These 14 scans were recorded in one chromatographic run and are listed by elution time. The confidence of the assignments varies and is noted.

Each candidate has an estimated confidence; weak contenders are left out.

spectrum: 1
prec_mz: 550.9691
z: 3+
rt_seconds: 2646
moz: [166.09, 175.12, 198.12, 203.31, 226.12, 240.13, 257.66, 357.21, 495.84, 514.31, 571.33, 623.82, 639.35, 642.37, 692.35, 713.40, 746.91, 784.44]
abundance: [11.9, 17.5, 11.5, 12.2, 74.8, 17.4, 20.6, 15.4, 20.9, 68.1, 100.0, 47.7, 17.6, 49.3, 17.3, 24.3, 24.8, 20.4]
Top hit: EKPQVGEVAAAGPGK[Carbamidomethyl]R
Confidence: 40%
Peak labels: 175.12 = y1, 198.12 = int. PQ-CO, 226.12 = int. PQ, 240.13 = b2-H2O, 257.66 = y4++, 357.21 = y7++, 514.31 = y4, 571.33 = y5, 639.35 = b6, 642.37 = y6, 713.40 = y7, 784.44 = y8

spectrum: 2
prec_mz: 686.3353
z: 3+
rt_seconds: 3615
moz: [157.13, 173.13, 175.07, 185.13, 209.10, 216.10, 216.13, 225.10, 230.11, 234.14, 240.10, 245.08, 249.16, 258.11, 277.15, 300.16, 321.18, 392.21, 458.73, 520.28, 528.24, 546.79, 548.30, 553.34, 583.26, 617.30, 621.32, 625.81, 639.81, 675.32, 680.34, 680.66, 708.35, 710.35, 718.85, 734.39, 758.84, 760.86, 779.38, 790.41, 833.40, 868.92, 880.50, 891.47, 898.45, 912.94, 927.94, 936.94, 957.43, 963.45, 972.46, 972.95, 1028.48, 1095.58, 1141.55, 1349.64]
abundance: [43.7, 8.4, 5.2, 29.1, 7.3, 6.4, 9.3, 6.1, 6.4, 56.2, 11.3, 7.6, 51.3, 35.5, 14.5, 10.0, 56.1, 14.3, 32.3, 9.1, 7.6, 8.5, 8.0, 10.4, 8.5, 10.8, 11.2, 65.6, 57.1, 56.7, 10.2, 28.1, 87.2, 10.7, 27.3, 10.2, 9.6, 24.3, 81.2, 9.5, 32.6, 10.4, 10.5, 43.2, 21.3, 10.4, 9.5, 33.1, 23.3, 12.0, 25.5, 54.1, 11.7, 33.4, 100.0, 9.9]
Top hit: unassigned

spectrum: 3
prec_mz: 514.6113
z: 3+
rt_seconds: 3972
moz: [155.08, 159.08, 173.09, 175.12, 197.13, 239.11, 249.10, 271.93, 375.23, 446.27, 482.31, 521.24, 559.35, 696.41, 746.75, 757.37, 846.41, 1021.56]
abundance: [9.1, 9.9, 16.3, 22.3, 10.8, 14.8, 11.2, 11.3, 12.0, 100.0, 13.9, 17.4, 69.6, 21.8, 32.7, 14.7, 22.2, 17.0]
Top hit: GPTHQPVEHIASLR
Confidence: 99%
Bonds covered: 7 of 13; Peptide ends: one end was not made by the enzyme; Order not fixed by the main ion series: G1-P2, T3-Q5, P6-E8, S12-L13
Peak labels: 155.08 = b2, 159.08 = int. AS, 175.12 = y1, 197.13 = int. PV, 239.11 = int. TH, 375.23 = y3, 446.27 = y4, 521.24 = b5, 559.35 = y5, 696.41 = y6, 846.41 = b8, 1021.56 = y9

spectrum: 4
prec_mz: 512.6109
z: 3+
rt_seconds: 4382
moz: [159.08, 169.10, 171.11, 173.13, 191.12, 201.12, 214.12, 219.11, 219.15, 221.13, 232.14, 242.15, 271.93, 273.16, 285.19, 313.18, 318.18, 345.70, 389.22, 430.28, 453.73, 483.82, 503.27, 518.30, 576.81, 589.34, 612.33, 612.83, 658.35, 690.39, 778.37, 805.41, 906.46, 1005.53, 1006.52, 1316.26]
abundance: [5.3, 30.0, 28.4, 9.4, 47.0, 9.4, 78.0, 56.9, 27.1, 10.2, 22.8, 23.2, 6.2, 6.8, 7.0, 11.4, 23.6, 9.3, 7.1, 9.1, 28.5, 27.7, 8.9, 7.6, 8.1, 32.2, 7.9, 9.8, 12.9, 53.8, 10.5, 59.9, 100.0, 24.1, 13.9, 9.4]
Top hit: AAAVAFVTN[Deamidated]TASQRK
Confidence: 99%
Bonds covered: 9 of 14; Order not fixed by the main ion series: S12-K15
Peak labels: 159.08 = int. AS, 171.11 = int. AV, 173.13 = int. VT-CO, 191.12 = int. AF-CO, 201.12 = int. VT, 214.12 = b3, 219.11 = int. AF, 242.15 = int. AAV, 285.19 = a4, 313.18 = b4, 318.18 = int. VAF, 345.70 = y6++, 389.22 = int. AVAF, 453.73 = y8++, 503.27 = y9++, 518.30 = y4, 576.81 = y10++, 589.34 = y5, 612.33 = y11++, 612.83 = y11++ isotope, 690.39 = y6, 805.41 = y7, 906.46 = y8, 1005.53 = y9

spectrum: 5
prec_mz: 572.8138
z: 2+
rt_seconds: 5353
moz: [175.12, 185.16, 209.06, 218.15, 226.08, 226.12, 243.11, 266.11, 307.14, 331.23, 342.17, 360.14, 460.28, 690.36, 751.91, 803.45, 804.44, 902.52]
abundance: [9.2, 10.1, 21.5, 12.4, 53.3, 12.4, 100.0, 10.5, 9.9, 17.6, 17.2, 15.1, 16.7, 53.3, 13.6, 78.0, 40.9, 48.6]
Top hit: not identified

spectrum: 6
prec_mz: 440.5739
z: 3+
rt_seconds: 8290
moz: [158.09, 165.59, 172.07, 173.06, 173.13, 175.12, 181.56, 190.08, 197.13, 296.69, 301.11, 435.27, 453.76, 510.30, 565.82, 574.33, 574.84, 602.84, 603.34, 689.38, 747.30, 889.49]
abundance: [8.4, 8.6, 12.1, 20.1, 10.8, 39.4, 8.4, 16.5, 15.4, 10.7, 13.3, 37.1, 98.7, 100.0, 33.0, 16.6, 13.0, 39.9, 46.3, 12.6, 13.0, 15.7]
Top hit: NGEITVREFVR
Confidence: 85%
Bonds covered: 4 of 10; Order not fixed by the main ion series: N1-G2, T5-V10
Peak labels: 158.09 = y1-NH3, 172.07 = b2, 175.12 = y1, 301.11 = b3, 453.76 = y7++, 510.30 = y8++, 565.82 = y9-H2O++, 689.38 = y5-NH3, 889.49 = y7-NH3

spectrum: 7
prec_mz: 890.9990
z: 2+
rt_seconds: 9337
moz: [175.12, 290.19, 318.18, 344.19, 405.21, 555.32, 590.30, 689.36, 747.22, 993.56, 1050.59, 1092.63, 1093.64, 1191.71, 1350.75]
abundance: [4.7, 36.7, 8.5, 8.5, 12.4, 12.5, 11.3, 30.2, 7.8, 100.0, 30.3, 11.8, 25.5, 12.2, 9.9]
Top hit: [Carbamidomethyl]-LFSGQVVPVIEPVSPR
Confidence: 40%
Peak labels: 175.12 = y1, 290.19 = a2, 318.18 = b2, 405.21 = b3, 555.32 = y5, 590.30 = b5, 689.36 = b6, 993.56 = y9, 1092.63 = y10, 1191.71 = y11

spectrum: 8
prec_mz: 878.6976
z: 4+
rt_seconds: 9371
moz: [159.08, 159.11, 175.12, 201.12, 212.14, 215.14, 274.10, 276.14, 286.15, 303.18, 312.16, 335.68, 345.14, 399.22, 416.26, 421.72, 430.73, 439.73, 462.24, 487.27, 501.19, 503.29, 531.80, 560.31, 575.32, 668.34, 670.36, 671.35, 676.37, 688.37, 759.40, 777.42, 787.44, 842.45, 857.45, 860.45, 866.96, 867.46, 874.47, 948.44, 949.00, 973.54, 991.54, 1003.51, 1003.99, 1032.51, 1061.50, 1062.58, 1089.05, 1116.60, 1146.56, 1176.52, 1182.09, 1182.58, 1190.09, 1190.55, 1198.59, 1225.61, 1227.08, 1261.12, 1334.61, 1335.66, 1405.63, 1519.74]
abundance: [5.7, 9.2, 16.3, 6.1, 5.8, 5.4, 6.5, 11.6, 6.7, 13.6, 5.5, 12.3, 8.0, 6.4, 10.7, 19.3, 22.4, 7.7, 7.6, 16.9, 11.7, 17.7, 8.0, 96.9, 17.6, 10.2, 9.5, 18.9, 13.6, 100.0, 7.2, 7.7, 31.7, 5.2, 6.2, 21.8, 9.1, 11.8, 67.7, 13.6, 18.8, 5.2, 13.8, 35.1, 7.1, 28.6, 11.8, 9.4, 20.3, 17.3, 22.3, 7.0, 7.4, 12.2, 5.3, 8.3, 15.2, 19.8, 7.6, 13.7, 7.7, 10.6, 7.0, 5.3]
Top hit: [Carbamidomethyl]-MKSVLTTTIASADLGGRYPSSSDLESVQGSLQR
Confidence: 15%
Competing matches: MKSVLTTTIASADLGGRYPSSSD[Carbamidomethyl]LESVQGSLQR (confidence 10%); MKSVLTTTIASAD[Carbamidomethyl]LGGRYPSSSDLESVQGSLQR (confidence 10%)
Localization is not certain.
Peak labels for the first candidate: 159.08 = int. AS, 175.12 = y1, 201.12 = int. SL, 215.14 = int. LT, 274.10 = int. SAD, 286.15 = y2-NH3, 303.18 = y2, 335.68 = y6-H2O++, 345.14 = int. ASAD, 416.26 = y3, 503.29 = y4, 560.31 = y5, 670.36 = y6-H2O, 671.35 = y6-NH3, 688.37 = y6, 787.44 = y7, 857.45 = y8-NH3, 874.47 = y8, 1003.51 = y9, 1089.05 = b21-NH3++, 1116.60 = y10, 1198.59 = b23++

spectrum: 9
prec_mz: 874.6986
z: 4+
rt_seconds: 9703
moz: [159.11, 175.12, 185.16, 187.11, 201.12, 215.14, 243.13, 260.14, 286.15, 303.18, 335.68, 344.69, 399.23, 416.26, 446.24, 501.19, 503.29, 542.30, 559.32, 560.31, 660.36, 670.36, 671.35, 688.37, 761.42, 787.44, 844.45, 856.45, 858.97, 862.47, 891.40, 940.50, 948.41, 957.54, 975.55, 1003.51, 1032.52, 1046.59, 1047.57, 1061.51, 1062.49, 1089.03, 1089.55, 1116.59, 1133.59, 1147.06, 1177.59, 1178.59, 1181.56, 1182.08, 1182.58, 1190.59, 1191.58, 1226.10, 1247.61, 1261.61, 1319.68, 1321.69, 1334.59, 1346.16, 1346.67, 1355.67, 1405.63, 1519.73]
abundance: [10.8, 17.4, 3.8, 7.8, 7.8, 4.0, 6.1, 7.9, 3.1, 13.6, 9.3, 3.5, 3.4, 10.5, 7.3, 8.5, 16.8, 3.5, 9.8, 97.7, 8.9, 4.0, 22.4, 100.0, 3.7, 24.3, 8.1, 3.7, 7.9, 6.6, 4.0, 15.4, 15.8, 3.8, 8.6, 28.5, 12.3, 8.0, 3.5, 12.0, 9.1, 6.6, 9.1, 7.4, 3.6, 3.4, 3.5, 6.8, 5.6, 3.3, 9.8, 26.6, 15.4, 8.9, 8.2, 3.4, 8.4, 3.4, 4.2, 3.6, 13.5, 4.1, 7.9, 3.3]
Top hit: [Carbamidomethyl]-M[Oxidation]KSVITTVISAADAAGRFPSTSDLESVQGSIQR
Confidence: 25%
Competing matches: M[Oxidation]K[Carbamidomethyl]SVITTVISAADAAGRFPSTSDLESVQGSIQR (confidence 10%)
Localization is not certain.
Peak labels for the first candidate: 159.11 = int. SV-CO, 175.12 = y1, 187.11 = int. SV, 201.12 = int. TV, 215.14 = int. IT, 243.13 = int. LE, 286.15 = y2-NH3, 303.18 = y2, 335.68 = y6-H2O++, 344.69 = y6++, 416.26 = y3, 503.29 = y4, 542.30 = y5-H2O, 560.31 = y5, 670.36 = y6-H2O, 671.35 = y6-NH3, 688.37 = y6, 787.44 = y7, 1003.51 = y9, 1046.59 = b9, 1089.55 = b21++, 1116.59 = y10, 1182.08 = y23++, 1190.59 = b23++, 1346.16 = b26-H2O++, 1346.67 = b26-NH3++

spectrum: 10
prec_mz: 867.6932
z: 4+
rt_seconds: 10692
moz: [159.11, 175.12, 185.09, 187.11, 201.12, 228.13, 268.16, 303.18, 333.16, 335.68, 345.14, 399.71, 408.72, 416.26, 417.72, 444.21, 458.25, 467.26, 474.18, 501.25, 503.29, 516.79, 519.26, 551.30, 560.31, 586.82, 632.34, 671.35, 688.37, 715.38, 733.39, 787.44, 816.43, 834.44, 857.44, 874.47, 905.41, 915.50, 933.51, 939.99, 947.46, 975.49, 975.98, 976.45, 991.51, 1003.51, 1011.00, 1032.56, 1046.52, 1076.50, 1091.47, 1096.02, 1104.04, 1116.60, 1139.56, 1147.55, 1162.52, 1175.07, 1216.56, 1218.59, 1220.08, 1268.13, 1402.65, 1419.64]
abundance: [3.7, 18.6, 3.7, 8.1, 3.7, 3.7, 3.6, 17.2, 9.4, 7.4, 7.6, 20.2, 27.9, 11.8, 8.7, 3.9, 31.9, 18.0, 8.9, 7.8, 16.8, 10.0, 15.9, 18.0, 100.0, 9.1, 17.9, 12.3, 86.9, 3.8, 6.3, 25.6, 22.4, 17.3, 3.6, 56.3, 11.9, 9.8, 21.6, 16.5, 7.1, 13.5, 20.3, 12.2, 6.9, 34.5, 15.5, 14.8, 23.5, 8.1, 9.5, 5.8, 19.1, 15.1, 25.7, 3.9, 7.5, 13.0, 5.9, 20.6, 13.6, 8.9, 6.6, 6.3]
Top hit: [Carbamidomethyl]-M[Oxidation]KSVLSTTVASADLAGRFPSGSDLESVQGSLQR
Confidence: 35%
Peak labels: 159.11 = int. SV-CO, 175.12 = y1, 185.09 = int. PS, 187.11 = int. SV, 201.12 = int. LS, 228.13 = int. VQ, 303.18 = y2, 333.16 = b2, 335.68 = y6-H2O++, 345.14 = int. ASAD, 416.26 = y3, 444.21 = int. ESVQ, 458.25 = int. GRFP, 501.25 = b4-H2O, 503.29 = y4, 519.26 = b4, 560.31 = y5, 632.34 = b5, 671.35 = y6-NH3, 688.37 = y6, 787.44 = y7, 857.44 = y8-NH3, 874.47 = y8, 1003.51 = y9, 1116.60 = y10

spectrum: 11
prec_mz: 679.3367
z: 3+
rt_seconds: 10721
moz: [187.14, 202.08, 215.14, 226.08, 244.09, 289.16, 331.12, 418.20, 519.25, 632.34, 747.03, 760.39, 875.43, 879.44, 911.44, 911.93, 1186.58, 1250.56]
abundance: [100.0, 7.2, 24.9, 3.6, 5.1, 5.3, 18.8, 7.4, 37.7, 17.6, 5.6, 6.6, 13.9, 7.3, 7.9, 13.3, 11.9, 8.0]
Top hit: NLSTEIKDIM[Oxidation]DQISE[Methyl]GGR
Confidence: 35%
Peak labels: 289.16 = y3, 519.25 = y5, 632.34 = y6, 760.39 = y7, 875.43 = y8, 1250.56 = y11

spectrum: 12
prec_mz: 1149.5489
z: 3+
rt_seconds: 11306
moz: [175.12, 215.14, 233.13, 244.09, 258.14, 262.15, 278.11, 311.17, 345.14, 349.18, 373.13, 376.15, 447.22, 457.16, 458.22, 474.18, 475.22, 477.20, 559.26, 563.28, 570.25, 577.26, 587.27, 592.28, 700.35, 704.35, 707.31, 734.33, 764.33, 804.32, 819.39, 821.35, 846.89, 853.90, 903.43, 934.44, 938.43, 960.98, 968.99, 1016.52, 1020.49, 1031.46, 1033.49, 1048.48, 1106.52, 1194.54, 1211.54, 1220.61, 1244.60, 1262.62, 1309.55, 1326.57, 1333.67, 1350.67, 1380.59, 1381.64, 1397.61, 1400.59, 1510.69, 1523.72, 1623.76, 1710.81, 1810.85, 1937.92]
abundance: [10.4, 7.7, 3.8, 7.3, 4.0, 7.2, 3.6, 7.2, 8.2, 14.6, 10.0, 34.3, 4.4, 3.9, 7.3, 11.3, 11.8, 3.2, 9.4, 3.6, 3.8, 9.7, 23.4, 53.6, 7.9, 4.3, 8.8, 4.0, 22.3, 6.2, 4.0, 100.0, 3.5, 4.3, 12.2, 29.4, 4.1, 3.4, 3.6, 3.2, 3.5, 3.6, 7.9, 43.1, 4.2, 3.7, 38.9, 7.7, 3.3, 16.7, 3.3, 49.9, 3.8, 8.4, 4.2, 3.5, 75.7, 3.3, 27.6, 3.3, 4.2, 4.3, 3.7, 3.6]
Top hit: none found

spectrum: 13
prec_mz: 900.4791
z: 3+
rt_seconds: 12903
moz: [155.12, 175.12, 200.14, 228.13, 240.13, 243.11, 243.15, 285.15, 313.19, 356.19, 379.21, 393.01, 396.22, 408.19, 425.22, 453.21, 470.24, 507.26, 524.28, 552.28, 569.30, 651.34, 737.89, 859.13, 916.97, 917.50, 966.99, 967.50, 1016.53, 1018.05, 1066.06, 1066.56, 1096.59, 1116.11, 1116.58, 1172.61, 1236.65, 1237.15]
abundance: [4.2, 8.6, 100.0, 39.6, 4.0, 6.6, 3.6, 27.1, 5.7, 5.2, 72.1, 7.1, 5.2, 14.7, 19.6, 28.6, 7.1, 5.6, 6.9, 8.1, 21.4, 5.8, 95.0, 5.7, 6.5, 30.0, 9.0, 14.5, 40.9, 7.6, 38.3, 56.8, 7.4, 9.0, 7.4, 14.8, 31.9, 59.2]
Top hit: unidentified

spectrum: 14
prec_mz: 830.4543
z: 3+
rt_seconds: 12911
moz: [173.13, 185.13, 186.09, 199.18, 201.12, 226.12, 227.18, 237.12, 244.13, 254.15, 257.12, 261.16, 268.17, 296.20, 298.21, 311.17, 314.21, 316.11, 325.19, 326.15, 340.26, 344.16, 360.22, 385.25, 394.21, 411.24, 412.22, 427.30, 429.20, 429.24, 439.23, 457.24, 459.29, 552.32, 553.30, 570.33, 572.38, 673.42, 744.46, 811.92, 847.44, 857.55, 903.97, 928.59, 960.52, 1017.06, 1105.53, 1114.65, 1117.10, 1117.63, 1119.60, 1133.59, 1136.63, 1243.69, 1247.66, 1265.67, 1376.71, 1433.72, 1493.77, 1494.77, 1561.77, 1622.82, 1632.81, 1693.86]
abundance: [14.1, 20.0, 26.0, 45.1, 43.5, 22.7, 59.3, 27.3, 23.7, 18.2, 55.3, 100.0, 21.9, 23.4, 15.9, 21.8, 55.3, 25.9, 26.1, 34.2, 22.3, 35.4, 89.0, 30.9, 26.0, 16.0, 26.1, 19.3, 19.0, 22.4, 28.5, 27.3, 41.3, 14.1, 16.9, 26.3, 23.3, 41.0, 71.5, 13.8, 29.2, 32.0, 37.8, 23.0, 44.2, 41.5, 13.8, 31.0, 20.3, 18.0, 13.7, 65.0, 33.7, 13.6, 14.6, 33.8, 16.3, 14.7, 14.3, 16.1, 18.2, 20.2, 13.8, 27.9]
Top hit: AGQSLLIIAEDIEGEALATLVVNK plus a sodium ion in place of a proton (+21.982 Da), site not determined
Confidence: 90%
Peak labels: 173.13 = int. SL-CO, 185.13 = int. IA, 186.09 = int. GQ, 199.18 = int. LL-CO, 201.12 = int. SL, 227.18 = int. LL, 244.13 = y2-NH3, 257.12 = b3, 261.16 = y2, 296.20 = int. SLL-H2O, 298.21 = int. IIA, 314.21 = int. SLL, 316.11 = int. AED, 326.15 = b4-H2O, 340.26 = int. LLI, 344.16 = b4, 360.22 = y3, 385.25 = int. ATLV, 429.20 = int. IAED, 429.24 = a5, 439.23 = b5-H2O, 457.24 = b5, 459.29 = y4, 552.32 = b6-H2O, 553.30 = b6-NH3, 570.33 = b6, 572.38 = y5, 673.42 = y6, 744.46 = y7, 811.92 = y15++, 847.44 = y16++, 857.55 = y8, 903.97 = y17++, 928.59 = y9, 960.52 = y18++, 1017.06 = y19++, 1114.65 = y11, 1117.10 = y21++, 1247.66 = y12-H2O, 1265.67 = y12, 1493.77 = y14, 1494.77 = y14 isotope, 1561.77 = b15, 1622.82 = y15, 1632.81 = b16, 1693.86 = y16

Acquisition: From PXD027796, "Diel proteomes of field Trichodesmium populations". Hand-picked colonies rinsed in filtered seawater, collected on 0.2 µm filters and flash frozen; SDS protein extraction, tube-gel trypsin digestion; 4 h C18 nanoLC gradient on a Q Exactive HF, MS1 m/z 380-1280, data-dependent acquisition. The sample: organism: Trichodesmium; material: colonies of mixed morphology; setting: open ocean surface, subtropical Atlantic; extract: SDS protein extract, tryptic digest. Protease used: trypsin. These spectra were measured on Q Exactive HF.